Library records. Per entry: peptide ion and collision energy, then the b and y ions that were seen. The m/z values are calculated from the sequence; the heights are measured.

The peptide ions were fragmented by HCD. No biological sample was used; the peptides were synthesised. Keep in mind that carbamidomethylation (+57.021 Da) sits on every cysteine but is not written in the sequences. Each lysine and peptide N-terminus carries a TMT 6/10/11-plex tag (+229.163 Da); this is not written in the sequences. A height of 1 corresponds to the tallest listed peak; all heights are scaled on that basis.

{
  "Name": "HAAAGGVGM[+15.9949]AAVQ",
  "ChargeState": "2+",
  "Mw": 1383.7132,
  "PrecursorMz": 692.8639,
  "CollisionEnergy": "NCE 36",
  "ions": {"147.076": [0.06, "y1"], "246.145": [0.03, "y2"], "347.695": [0.15, "b6^2+"], "367.229": [0.04, "b1"], "397.230": [0.12, "b7^2+"], "425.740": [1.00, "b8^2+"], "438.266": [0.05, "b2"], "499.258": [0.89, "b9^2+"], "509.303": [0.07, "b3"], "534.777": [0.34, "b10^2+"], "570.295": [0.04, "b11^2+"], "580.340": [0.07, "b4"], "637.362": [0.04, "b5"], "694.383": [0.14, "b6"], "793.452": [0.15, "b7"], "850.473": [0.12, "b8"], "997.509": [0.02, "b9"], "1068.546": [0.02, "b10"], "1139.583": [0.02, "b11"]}
}

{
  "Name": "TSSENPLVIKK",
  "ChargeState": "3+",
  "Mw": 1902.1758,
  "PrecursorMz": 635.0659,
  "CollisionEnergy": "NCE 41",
  "ions": {"331.218": [0.22, "b1"], "367.270": [0.04, "y2^2+"], "376.276": [0.35, "y1"], "418.250": [0.12, "b2"], "423.812": [0.10, "y3^2+"], "473.347": [0.10, "y4^2+"], "505.282": [0.15, "b3"], "529.889": [0.02, "y5^2+"], "578.415": [0.30, "y6^2+"], "634.325": [0.45, "b4"], "699.958": [0.02, "y8^2+"], "733.534": [0.24, "y2"], "743.474": [0.03, "y9^2+"], "748.367": [1.00, "b5"], "764.461": [0.05, "b10^2+"], "786.990": [0.04, "y10^2+"], "845.420": [0.10, "b6"], "846.618": [0.31, "y3"], "945.686": [0.23, "y4"], "958.504": [0.24, "b7"], "1057.573": [0.19, "b8"], "1155.823": [0.13, "y6"], "1170.657": [0.08, "b9"], "1269.866": [0.02, "y7"]}
}

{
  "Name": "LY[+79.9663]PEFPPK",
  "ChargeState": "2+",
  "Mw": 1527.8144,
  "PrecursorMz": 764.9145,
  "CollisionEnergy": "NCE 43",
  "ions": {"343.254": [0.78, "b1"], "376.276": [0.77, "y1"], "473.328": [0.54, "y2"], "570.381": [1.00, "y3"], "586.284": [0.53, "b2"], "683.337": [0.02, "b3"], "717.450": [0.17, "y4"], "812.379": [0.25, "b4"], "846.492": [0.02, "y5"], "943.545": [0.14, "y6"], "959.448": [0.16, "b5"], "1056.500": [0.01, "b6"], "1186.575": [0.01, "y7"]}
}

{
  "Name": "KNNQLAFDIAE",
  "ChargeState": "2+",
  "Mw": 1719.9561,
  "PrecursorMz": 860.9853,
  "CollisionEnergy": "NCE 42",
  "ions": {"148.060": [0.18, "y1"], "219.098": [0.16, "y2"], "528.832": [1.00, "b5^2+"], "564.351": [0.60, "b6^2+"], "587.428": [0.14, "b1"], "637.885": [0.08, "b7^2+"], "695.398": [0.58, "b8^2+"], "701.471": [0.08, "b2"], "815.514": [0.18, "b3"], "943.573": [0.22, "b4"], "1056.657": [0.08, "b5"], "1127.694": [0.04, "b6"], "1389.789": [0.04, "b8"]}
}

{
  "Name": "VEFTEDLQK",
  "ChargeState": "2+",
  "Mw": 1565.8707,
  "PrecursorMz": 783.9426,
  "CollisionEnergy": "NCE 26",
  "ions": {"329.239": [0.67, "b1"], "376.276": [0.33, "y1"], "458.281": [0.67, "b2"], "617.418": [1.00, "y3"], "950.467": [1.00, "b6"], "1238.647": [0.33, "y8"]}
}

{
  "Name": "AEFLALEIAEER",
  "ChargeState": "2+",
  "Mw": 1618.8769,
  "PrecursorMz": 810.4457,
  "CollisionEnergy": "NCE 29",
  "ions": {"175.119": [0.67, "y1"], "301.207": [0.36, "b1"], "304.162": [1.00, "y2"], "430.250": [0.57, "b2"], "504.241": [0.09, "y4"], "577.318": [0.32, "b3"], "617.325": [0.47, "y5"], "690.402": [0.46, "b4"], "746.368": [0.11, "y6"], "761.440": [0.47, "b5"], "859.452": [0.27, "y7"], "874.524": [0.28, "b6"], "930.489": [0.41, "y8"], "1003.566": [0.74, "b7"], "1043.573": [0.29, "y9"], "1116.650": [0.37, "b8"], "1187.687": [0.21, "b9"], "1190.642": [0.43, "y10"], "1316.730": [0.53, "b10"], "1319.684": [0.32, "y11"], "1445.773": [0.30, "b11"]}
}

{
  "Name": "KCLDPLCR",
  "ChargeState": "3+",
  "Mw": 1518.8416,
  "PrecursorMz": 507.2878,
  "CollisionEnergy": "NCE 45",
  "ions": {"175.119": [0.34, "y1"], "294.218": [0.05, "b1^2+"], "335.150": [0.07, "y2"], "374.233": [0.15, "b2^2+"], "430.775": [0.08, "b3^2+"], "448.234": [0.04, "y3"], "488.289": [0.49, "b4^2+"], "536.815": [0.04, "b5^2+"], "545.286": [1.00, "y4"], "587.428": [0.02, "b1"], "593.357": [0.03, "b6^2+"], "660.313": [0.02, "y5"], "747.459": [0.03, "b2"], "933.428": [0.02, "y7"], "975.570": [0.02, "b4"]}
}

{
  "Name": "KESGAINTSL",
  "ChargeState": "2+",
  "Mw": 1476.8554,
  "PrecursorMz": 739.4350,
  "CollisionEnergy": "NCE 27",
  "ions": {"219.134": [0.06, "y2"], "320.182": [0.05, "y3"], "434.225": [0.06, "y4"], "466.284": [0.11, "b5^2+"], "522.826": [0.26, "b6^2+"], "547.309": [0.01, "y5"], "579.848": [0.57, "b7^2+"], "587.428": [0.03, "b1"], "630.372": [1.00, "b8^2+"], "673.888": [0.82, "b9^2+"], "716.471": [0.04, "b2"], "762.399": [0.01, "y8"], "803.503": [0.01, "b3"], "931.561": [0.04, "b5"], "1044.645": [0.07, "b6"], "1158.688": [0.04, "b7"], "1259.736": [0.01, "b8"]}
}